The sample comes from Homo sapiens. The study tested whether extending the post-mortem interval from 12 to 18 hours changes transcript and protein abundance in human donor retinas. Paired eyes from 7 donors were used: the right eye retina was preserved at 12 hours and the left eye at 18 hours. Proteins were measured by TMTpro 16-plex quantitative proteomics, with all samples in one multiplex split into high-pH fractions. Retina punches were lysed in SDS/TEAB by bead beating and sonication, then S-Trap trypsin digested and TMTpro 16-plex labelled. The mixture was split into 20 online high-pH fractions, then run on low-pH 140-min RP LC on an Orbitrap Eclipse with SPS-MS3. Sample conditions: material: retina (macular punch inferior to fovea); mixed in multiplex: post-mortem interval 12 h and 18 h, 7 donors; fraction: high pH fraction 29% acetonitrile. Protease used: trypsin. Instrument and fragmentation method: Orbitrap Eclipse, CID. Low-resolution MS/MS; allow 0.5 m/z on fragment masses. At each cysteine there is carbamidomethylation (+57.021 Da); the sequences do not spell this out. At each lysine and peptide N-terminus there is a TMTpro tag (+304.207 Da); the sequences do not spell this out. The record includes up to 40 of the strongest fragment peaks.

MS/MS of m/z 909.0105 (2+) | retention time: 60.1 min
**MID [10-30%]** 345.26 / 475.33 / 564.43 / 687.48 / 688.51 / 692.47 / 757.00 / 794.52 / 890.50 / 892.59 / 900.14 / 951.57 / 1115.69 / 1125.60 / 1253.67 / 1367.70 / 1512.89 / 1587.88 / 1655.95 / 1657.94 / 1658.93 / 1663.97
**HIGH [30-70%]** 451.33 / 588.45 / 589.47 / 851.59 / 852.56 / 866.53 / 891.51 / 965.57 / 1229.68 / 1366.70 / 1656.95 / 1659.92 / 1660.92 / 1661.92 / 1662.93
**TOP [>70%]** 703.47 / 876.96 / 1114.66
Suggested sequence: PSVDYVCQLK
Assignment confidence: secure
Modifications: only the fixed ones | Elemental formula: C69[13C]14H135N15[15N]4O23S | Theoretical neutral mass: 1816.0050 Da | Mass error: +0.8 ppm | Share of listed intensity explained: 48% | Residues whose order the peaks leave open: P1-V3
Peak assignments: y1 451.33, y2 564.43, b3 588.45, y3 692.47, b4 703.47, y4 852.56, b5 866.53, parent-H2O++ 900.14, y5 951.57, b6 965.57, y6 1114.66, y6 iso1 1115.69, b7 1125.60, y7 1229.68, b8 1253.67, b9 1366.70, b9 iso1 1367.70